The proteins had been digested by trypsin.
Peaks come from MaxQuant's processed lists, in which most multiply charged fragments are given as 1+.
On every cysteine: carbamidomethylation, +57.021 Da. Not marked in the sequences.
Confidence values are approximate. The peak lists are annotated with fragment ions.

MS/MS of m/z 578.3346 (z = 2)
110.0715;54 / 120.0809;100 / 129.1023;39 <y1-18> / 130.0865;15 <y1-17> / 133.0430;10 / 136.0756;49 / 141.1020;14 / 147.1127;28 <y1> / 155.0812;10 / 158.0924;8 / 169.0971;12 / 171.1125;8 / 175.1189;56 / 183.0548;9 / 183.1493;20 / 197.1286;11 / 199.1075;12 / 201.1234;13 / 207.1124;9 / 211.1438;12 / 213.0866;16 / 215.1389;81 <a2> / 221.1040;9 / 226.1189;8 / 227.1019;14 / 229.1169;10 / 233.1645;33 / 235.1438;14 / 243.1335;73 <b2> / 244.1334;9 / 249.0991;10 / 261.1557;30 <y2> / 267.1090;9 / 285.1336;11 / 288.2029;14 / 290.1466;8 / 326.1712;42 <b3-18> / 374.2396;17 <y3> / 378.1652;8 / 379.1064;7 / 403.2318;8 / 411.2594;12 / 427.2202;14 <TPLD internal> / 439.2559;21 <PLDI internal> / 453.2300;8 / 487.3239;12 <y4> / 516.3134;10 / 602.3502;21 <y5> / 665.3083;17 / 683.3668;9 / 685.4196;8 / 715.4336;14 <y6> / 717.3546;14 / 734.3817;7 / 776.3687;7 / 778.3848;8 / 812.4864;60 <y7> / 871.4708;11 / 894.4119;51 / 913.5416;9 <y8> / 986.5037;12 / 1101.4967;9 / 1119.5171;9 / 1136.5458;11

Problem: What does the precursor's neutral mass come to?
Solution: With 1.00728 as the proton mass, (m/z − 1.00728) × 2 = 1154.655 Da.

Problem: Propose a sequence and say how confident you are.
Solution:
1. LETPLDILNK [secure]

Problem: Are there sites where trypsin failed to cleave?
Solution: No site was missed.

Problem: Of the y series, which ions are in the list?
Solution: y1, y2, y3, y4, y5, y6, y7 and y8.

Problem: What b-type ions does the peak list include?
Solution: b2.

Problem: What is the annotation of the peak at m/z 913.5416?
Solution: The signal at m/z 913.5416 corresponds to y8, namely the last 8 residues (TPLDILNK), charge 1+.